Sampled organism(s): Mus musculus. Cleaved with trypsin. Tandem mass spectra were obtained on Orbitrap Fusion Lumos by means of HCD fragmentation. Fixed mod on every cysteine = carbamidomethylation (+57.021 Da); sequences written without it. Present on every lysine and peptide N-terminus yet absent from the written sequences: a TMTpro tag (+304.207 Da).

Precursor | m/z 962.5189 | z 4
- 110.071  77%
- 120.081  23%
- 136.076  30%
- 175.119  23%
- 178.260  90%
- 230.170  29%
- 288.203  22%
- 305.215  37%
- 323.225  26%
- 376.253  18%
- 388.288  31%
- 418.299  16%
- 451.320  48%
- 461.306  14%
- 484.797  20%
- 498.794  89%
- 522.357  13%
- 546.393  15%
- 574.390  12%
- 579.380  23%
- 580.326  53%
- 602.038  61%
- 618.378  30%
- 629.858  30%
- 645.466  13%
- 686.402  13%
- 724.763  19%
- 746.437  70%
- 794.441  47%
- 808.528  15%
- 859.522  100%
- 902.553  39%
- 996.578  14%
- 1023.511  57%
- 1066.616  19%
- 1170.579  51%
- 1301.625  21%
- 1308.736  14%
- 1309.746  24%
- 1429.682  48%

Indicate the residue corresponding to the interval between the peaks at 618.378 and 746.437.
The gap comes to 128.059. The residue that fits is glutamine (Q), residue mass 128.059.

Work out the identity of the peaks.
110.07 immonium H; 120.08 immonium F; 136.08 immonium Y; 175.12 y(1); 288.20 y(2); 305.22 whole tag; 376.25 b(1); 498.79 b(6)^2; 546.39 LK internal; 580.33 b(7)^2; 602.04 b(10)^3; 618.38 b(3); 629.86 b(8)^2; 645.47 VLK internal; 686.40 b(9)^2; 724.76 b(14)^3; 746.44 b(4); 794.44 y(6); 808.53 YVLK internal; 859.52 b(5); 902.55 b(10)^2; 996.58 b(6); 1023.51 y(9); 1170.58 y(10); 1301.63 y(11); 1429.68 y(13)

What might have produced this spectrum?
ALEQIHYVLKPDGVFVGAMFGGDTLYELR, probability 90%

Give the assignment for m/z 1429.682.
m/z 1429.682 is identified as y(13), representing the last 13 residues (GAMFGGDTLYELR), charge 1+.